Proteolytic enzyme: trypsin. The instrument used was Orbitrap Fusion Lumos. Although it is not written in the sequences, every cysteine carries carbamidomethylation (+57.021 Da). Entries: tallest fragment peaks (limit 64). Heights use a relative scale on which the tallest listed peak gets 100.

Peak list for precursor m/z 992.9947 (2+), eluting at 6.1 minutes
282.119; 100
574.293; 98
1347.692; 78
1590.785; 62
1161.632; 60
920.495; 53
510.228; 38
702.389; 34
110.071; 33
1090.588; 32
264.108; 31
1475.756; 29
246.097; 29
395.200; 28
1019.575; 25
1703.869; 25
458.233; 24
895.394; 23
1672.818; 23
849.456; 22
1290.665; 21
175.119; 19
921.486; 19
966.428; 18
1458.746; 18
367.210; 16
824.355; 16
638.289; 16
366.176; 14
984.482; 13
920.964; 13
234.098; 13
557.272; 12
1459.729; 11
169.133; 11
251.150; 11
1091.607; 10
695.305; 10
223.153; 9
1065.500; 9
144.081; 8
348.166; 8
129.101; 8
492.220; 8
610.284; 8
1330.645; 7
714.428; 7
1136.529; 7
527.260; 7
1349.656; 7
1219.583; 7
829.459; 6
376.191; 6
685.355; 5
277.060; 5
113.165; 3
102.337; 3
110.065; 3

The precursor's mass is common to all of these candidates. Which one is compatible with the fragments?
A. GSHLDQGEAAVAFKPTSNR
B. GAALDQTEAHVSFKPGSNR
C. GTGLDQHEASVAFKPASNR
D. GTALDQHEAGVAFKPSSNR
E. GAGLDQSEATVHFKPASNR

It's A: GSHLDQGEAAVAFKPTSNR. Matched ions (b and y): 25 for A, 3 for B, 2 for C, 3 for D and 2 for E.

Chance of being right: 99%
Ion assignments: y1 +R (175.119), y3 +SN (376.191), y5 +PT (574.293), y6 +K (702.389), y7 +F (849.456), y8 +A (920.495), y9 +V (1019.575), y10 +A (1090.588), y11 +A (1161.632), y12 +E (1290.665), y13 +G (1347.692), y14 +Q (1475.756), y15 +D (1590.785), y16 +L (1703.869), y17²⁺ +H (920.964), b3 +GSH (282.119), b4 +L (395.200), b5 +D (510.228), b6 +Q (638.289), b7 +G (695.305), b8 +E (824.355), b9 +A (895.394), b10 +A (966.428), b11 +V (1065.500), b12 +A (1136.529), y5-NH3 (557.272), y6-NH3 (685.355), y14-NH3 (1458.746), b3-H2O (264.108), b5-H2O (492.220), a4 (367.210), prec-NH3²⁺ (984.482), internal HL-CO (223.153), internal HL (251.150), internal HLD (366.176), H immonium (110.071)